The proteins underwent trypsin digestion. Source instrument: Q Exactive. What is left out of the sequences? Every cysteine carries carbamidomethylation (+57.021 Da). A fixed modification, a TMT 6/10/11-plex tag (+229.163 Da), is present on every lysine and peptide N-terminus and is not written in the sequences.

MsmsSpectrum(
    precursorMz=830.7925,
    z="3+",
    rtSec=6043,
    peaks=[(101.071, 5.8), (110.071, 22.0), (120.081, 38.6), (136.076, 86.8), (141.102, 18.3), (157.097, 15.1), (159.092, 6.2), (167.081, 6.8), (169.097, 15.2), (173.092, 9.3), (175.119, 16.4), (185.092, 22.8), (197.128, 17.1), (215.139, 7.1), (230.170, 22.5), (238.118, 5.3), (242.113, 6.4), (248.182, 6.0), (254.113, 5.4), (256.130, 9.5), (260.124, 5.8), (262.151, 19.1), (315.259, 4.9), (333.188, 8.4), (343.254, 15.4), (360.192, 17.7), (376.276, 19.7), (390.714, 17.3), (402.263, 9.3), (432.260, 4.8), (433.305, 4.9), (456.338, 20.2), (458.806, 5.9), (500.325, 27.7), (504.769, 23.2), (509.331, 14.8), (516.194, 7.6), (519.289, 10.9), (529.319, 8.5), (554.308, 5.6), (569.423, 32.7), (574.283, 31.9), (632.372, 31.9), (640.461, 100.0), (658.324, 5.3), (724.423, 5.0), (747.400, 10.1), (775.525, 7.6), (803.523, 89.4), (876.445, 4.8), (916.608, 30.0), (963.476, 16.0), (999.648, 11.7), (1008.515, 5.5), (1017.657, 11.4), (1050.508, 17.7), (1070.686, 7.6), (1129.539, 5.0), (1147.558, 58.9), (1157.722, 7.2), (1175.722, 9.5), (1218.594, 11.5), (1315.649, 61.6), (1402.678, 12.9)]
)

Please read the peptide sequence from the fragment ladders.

Precursor m/z = 830.7925, charge = 3+, neutral mass = 2489.356 Da.

y series, read from the C-terminus, starting from water plus a proton (19.018):
y1 175.119: +156.101 = R
y2 262.151: +87.032 = S
y3 333.188: +71.037 = A
y4 432.260: +99.072 = V
y5 519.289: +87.029 = S
y6 632.372: +113.083 = L/I
y7 747.400: +115.028 = D
y8 876.445: +129.045 = E
y9 963.476: +87.031 = S
y10 1050.508: +87.032 = S
y11 1147.558: +97.050 = P
y12 1218.594: +71.036 = A
y13 1315.649: +97.055 = P
y14 1402.678: +87.029 = S
MH+ exceeds the last y ion by 1087.68, corresponding to an unassigned stretch

Start at 1.007 (a proton) and follow the b series from the N-terminus:
b1 343.254: +342.247 = L/I with the terminal +229.16
b2 456.338: +113.084 = L/I
b3 569.423: +113.085 = L/I
b4 640.461: +71.038 = A
b5 803.523: +163.062 = Y
b6 916.608: +113.085 = L/I
b7 1017.657: +101.049 = T
b9 1175.722: +158.065 = a gap (could be A + S, or G + T, in either order)

Joining the ladders at b 1017.657 and y 1402.678: 71.04 = A

Record: peptide LLLAYLTASPAPSSEDLSVASR, matched; mass 2489.358 Da, calculated. These steps cannot tell L from I.

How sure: confident
Assignments: 136.076 is Y immonium; 141.102 is PA-CO internal; 157.097 is SP-CO internal; 167.081 is SP-H2O internal; 169.097 is PA internal; 173.092 is TA internal; 175.119 is y1; 185.092 is SP internal; 197.128 is LT-H2O internal; 215.139 is LT internal; 230.170 is whole tag; 238.118 is ASP-H2O internal; 242.113 is TAS-H2O internal; 256.130 is ASP internal; 260.124 is TAS internal; 262.151 is y2; 315.259 is a1; 333.188 is y3; 343.254 is b1; 432.260 is y4; 456.338 is b2; 516.194 is PSSED internal; 519.289 is y5; 569.423 is b3; 574.283 is y11^2; 632.372 is y6; 640.461 is b4; 658.324 is y13^2; 747.400 is y7; 775.525 is a5; 803.523 is b5; 876.445 is y8; 916.608 is b6; 963.476 is y9; 999.648 is b7-H2O; 1017.657 is b7; 1050.508 is y10; 1070.686 is b8-H2O; 1129.539 is y11-H2O; 1147.558 is y11; 1157.722 is b9-H2O; 1175.722 is b9; 1218.594 is y12; 1315.649 is y13; 1402.678 is y14